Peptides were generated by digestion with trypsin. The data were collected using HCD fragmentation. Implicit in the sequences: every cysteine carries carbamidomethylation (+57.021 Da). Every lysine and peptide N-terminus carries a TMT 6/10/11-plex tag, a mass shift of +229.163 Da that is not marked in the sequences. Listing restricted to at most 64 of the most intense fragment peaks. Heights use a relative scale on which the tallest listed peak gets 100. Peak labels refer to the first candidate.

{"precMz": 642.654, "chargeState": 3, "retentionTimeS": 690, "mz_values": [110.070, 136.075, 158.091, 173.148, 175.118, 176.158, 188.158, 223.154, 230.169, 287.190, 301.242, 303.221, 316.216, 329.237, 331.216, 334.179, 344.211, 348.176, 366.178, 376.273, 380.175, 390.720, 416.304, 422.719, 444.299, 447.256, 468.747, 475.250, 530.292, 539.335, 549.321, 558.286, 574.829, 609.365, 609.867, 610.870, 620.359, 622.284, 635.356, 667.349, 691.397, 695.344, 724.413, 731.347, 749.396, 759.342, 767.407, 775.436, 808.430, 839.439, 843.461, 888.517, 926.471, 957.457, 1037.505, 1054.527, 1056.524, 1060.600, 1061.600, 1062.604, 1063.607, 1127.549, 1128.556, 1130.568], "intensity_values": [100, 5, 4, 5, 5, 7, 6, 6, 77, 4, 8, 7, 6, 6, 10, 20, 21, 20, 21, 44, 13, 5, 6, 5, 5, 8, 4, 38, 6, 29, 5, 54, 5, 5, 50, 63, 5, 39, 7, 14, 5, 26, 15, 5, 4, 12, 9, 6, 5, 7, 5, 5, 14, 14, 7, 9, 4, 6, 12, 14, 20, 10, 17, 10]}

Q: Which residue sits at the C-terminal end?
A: K (lysine).

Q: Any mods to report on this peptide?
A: Yes, report oxidation on M3.

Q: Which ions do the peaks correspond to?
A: 376.273 -> y1 +K | 539.335 -> y2 +Y | 724.413 -> y4 +NA | 839.439 -> y5 +D | 926.471 -> y6 +S | 1054.527 -> y7 +Q | 344.211 -> b1 +N | 475.250 -> b2 +M | 622.284 -> b3 +M(ox) | 759.342 -> b4 +H | 380.175 -> b4++ | 1037.505 -> y7-NH3 | 558.286 -> b3-CH4SO | 695.344 -> b4-CH4SO | 808.430 -> b5-CH4SO | 316.216 -> a1 | 447.256 -> a2 | 731.347 -> a4 | 110.070 -> immonium H | 136.075 -> immonium Y | 230.169 -> tag ion

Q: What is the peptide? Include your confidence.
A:
#1 NMM(ox)HIQSDNAYK: high, 98%

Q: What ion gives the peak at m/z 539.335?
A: m/z 539.335 is identified as y2, representing the last 2 residues (YK), charge 1+.

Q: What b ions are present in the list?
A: b1, b2, b3 and b4.

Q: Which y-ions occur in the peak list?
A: y1, y2, y4, y5, y6 and y7.